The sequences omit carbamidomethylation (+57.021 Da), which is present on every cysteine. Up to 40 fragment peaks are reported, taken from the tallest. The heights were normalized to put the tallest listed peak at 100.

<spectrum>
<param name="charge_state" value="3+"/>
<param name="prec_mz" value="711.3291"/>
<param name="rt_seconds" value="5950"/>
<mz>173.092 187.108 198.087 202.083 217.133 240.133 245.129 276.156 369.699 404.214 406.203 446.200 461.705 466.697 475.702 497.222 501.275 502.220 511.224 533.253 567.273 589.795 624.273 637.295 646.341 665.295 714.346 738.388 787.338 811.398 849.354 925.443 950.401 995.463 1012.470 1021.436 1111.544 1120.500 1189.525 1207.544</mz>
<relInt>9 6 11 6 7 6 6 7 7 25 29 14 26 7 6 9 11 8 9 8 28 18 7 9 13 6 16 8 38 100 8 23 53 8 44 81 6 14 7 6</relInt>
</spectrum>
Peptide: TAADHAGYYAVSNPFYGAEK
Certainty: 99%
Next best: none
Calculated mass: 2130.9647 Da
Precursor mass error: +0.4 ppm
Explained intensity: 80%
Backbone bonds with an ion: 12 of 19
Protein match: Ferredoxin oxidoreductase gamma subunit (forG1, O67256)
Residues: 30-49
Species: Aquifex aeolicus
Termini: one end was not made by the enzyme
Marked peaks:
* 811.398 = y7
* 1021.436 = b10
* 950.401 = b9
* 1012.470 = y9
* 787.338 = b8
* 406.203 = y7^2
* 567.273 = y5
* 404.214 = y4
* 925.443 = y8
* 714.346 = y6
* 446.200 = internal SNPF
* 1120.500 = b11
* 511.224 = b10^2
* 173.092 = b2
* 502.220 = b10-H2O^2
* 217.133 = internal PF-CO
* 624.273 = b7
* 1189.525 = b12-H2O
* 276.156 = y2
* 466.697 = b9-H2O^2
* 202.083 = internal SN
* 187.108 = internal VS
* 245.129 = internal PF
* 1207.544 = b12
* 665.295 = internal PFYGAE
* 1111.544 = y10
* 475.702 = b9^2

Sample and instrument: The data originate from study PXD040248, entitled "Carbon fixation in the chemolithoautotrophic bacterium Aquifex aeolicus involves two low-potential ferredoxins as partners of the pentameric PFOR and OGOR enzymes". Material from Aquifex aeolicus was analysed. Sample conditions: strain: VF5; material: cells; medium: SME mineral medium with H2/CO2 and thiosulfate; time: late exponential phase; extract: soluble fraction. Protease: trypsin. Fragment spectra were generated by HCD and measured on Q Exactive.